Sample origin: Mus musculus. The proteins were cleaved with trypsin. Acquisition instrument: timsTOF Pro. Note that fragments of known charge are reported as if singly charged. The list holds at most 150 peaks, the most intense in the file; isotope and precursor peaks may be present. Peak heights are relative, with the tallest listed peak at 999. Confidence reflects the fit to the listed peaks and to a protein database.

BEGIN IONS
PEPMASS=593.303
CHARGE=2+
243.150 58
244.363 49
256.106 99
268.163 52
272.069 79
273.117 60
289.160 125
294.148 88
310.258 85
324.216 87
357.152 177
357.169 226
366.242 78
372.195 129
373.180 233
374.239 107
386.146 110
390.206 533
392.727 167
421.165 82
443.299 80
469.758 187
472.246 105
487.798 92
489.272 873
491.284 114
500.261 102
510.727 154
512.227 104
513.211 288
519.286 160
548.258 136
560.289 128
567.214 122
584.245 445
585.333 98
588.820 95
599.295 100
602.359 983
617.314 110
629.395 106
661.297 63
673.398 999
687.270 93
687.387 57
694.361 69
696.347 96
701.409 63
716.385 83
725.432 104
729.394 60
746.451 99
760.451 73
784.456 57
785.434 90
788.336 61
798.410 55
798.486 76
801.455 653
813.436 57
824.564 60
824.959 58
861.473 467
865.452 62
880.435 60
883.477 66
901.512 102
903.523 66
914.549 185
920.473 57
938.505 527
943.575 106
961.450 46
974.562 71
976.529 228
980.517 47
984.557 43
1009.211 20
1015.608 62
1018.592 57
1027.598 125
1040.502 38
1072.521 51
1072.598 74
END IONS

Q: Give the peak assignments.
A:
272.069	b2+
289.160	y2+
357.152	a3+
372.195	y3-H2O+
373.180	y3-NH3+
390.206	y3+
472.246	y4-NH3+
489.272	y4+
513.211	b4+
567.214	b5-NH3+
584.245	b5+
585.333	y5-NH3+
602.359	y5+
673.398	y6+
801.455	y7+
880.435	b8-NH3+
914.549	y8+

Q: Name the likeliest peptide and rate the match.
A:
1. (pyro)-QC(cam)IQAIVTNR (0.99)